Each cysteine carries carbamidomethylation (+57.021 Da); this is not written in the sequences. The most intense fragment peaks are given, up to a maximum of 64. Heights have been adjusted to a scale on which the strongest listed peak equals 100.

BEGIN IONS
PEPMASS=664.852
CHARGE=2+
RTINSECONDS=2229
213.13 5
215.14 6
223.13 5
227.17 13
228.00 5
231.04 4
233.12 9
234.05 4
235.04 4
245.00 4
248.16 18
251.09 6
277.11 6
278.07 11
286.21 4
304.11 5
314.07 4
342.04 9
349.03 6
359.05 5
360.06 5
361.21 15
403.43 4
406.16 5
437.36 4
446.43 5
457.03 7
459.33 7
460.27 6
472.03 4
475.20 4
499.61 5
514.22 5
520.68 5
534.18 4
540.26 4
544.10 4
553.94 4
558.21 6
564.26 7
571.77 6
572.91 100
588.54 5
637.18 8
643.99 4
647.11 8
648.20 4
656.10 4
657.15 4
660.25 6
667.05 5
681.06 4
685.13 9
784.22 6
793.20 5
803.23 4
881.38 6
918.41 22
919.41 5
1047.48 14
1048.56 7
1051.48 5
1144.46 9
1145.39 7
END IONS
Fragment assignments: 248.16 [y2+]; 361.21 [y3+]; 918.41 [y8+]; 1047.48 [y9+]; 1144.46 [y10+]; 572.91 [y10++]; 919.41 [y8+ isotope]; 1048.56 [y9+ isotope]; 1145.39 [y10+ isotope]
Candidate peptides:
#1 LAPEDDDLVLTK	99%
Modifications: none | Elemental formula: C58H97N13O22 | Backbone bonds with an ion: 5 of 11 | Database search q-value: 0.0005 | Protein's organism: Bacillus subtilis | Observed mass: 1327.689 Da | Order taken from the database: L1-A2, D5-V9, T11-K12

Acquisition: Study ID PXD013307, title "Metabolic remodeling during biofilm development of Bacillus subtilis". The sample was prepared from Bacillus subtilis subsp. subtilis NCIB 3610 = ATCC 6051 = DSM 10. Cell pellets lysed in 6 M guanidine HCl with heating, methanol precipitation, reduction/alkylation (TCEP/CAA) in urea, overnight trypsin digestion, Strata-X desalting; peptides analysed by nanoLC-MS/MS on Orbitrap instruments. Sample conditions: strain: NCIB 3610; material: pellicle biofilm cells; time: 32 h. Proteolytic enzyme: trypsin. Acquired with HCD fragmentation. MS2 resolution: low (0.5 m/z tolerance).